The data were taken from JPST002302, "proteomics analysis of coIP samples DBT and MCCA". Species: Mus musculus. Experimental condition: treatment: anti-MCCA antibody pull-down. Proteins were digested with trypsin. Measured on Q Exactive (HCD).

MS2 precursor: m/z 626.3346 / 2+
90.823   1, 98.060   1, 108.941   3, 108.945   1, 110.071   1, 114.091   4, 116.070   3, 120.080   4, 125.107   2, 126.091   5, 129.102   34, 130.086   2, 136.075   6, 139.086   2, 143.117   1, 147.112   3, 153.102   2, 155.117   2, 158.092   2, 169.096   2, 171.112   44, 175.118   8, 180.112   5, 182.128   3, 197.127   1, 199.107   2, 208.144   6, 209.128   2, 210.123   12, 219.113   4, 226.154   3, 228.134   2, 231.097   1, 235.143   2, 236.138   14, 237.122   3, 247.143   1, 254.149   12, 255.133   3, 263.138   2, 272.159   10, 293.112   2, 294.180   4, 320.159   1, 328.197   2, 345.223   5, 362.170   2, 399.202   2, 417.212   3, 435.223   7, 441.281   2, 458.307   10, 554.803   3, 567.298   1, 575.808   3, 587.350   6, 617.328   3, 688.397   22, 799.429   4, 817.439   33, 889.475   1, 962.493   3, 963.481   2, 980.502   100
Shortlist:
1) [Acetyl]-TKYETELGLR (80%)
2) TK[Acetyl]YETELGLR (10%)
From protein: Keratin, type I cuticular Ha1 (Krt31, Q61765); Position in protein: 143-152; Organism: Mus musculus; Precursor neutral mass: 1250.655 Da
Peak assignments (best match): a1 116.070 | immonium Y 136.075 | int LG-CO 143.117 | y1-NH3 158.092 | int LG 171.112 | y1 175.118 | int ET 231.097 | b2-H2O 254.149 | b2-NH3 255.133 | b2 272.159 | int YE 293.112 | y5++ 294.180 | y3-NH3 328.197 | y3 345.223 | b3-H2O 417.212 | b3 435.223 | y4-NH3 441.281 | y4 458.307 | y9++ 554.803 | y5 587.350 | precursor-H2O++ 617.328 | y6 688.397 | y7-H2O 799.429 | y7 817.439 | y8-H2O 962.493 | y8-NH3 963.481 | y8 980.502